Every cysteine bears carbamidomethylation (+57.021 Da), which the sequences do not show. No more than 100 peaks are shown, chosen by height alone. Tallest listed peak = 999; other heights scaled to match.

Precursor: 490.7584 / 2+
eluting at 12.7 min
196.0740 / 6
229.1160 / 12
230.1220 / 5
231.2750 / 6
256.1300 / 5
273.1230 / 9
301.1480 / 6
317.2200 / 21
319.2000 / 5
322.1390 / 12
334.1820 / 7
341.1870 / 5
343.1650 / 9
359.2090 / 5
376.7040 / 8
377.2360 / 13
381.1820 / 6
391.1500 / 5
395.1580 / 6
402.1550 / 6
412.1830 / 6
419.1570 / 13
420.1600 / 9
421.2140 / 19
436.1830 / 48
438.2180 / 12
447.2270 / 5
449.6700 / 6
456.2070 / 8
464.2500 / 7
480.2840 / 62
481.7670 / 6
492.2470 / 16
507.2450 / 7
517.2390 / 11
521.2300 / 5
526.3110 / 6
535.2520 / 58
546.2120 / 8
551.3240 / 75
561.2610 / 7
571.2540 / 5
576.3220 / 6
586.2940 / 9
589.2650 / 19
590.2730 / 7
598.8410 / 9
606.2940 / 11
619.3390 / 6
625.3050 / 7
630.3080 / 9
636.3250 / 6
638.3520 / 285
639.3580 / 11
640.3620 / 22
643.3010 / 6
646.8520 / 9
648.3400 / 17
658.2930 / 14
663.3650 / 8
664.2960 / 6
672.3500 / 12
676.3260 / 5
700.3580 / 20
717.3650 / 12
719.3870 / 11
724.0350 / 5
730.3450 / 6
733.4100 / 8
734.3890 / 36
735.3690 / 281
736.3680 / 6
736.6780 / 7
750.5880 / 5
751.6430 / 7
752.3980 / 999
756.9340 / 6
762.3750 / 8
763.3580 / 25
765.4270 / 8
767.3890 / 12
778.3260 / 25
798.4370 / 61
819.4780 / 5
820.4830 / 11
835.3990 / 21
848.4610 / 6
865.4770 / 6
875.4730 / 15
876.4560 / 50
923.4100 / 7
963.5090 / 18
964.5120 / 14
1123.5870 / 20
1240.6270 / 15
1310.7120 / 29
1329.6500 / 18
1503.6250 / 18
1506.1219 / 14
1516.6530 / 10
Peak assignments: y(3) (317.2200); y(4) (480.2840); y(5) (551.3240); y(6) (638.3520); y(7) (752.3980); y(7)++ (376.7040); y(8) (865.4770); b(2) (229.1160); b(3) (343.1650); b(6) (664.2960); b(7) (763.3580); y(7)-H2O (734.3890); y(7)-NH3 (735.3690); y(8)-NH3 (848.4610); b(4)-H2O (412.1830); int(NSA) (273.1230); int(SAY) (322.1390); int(NSAY) (436.1830); y(6) iso1 (639.3580); y(7)-NH3 iso1 (736.3680)
Matches:
1. N(+0.98)INSAYVAK	very likely, 95%
Modifications: deamidation on N1
Monoisotopic mass: 979.4975 Da
Mass error: +4.9 ppm
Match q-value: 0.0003

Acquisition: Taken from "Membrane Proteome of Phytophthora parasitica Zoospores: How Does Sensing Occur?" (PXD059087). The specimen is from Phytophthora nicotianae. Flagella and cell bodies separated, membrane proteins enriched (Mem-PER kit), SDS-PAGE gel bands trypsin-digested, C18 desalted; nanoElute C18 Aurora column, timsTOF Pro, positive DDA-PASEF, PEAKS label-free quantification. Conditions of this sample: material: zoospore flagella membrane fraction; time: zoospore stage; medium: V8 liquid medium, then 2% water agar for 7 days, zoospores released in water; extract: membrane-enriched (Mem-PER), SDS-PAGE gel band in-gel tryptic digest. Cleavage enzyme: trypsin. Spectrometer: timsTOF Pro.